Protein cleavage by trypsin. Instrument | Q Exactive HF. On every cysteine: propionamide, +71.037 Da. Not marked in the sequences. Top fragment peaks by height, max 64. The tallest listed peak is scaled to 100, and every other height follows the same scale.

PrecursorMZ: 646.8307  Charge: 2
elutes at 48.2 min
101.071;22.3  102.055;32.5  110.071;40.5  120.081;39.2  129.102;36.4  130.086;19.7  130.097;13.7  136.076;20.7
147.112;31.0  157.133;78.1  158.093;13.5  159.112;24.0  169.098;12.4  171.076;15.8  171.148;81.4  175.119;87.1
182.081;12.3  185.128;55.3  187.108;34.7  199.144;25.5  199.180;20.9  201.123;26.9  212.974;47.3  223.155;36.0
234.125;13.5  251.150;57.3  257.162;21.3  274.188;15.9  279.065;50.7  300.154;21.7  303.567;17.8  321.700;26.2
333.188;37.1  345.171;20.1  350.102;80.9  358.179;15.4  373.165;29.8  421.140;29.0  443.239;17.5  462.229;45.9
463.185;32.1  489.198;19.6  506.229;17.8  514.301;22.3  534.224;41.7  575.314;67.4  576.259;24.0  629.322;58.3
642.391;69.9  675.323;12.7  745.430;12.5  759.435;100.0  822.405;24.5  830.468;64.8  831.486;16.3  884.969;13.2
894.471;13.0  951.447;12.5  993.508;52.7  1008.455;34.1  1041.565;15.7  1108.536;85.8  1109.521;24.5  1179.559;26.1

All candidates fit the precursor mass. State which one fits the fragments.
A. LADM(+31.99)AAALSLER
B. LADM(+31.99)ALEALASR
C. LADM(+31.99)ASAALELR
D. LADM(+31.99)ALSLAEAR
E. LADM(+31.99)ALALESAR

Pick E, LADM(+31.99)ALALESAR. Totals of matched b and y ions: 10 for A, 11 for B, 10 for C, 10 for D and 13 for E.

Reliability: 0.90
Fragment matches: 175.119 = y(1) | 333.188 = y(3) | 462.229 = y(4) | 575.314 = y(5) | 759.435 = y(7) | 830.468 = y(8) | 993.508 = y(9) | 1108.536 = y(10) | 1179.559 = y(11) | 185.128 = b(2) | 300.154 = b(3) | 463.185 = b(4) | 534.224 = b(5) | 158.093 = y(1)-NH3 | 629.322 = y(6)-NH3 | 157.133 = a(2) | 506.229 = a(5) | 350.102 = int. ADM(+31.99) | 421.140 = int. ADM(+31.99)A | 102.055 = imm(E)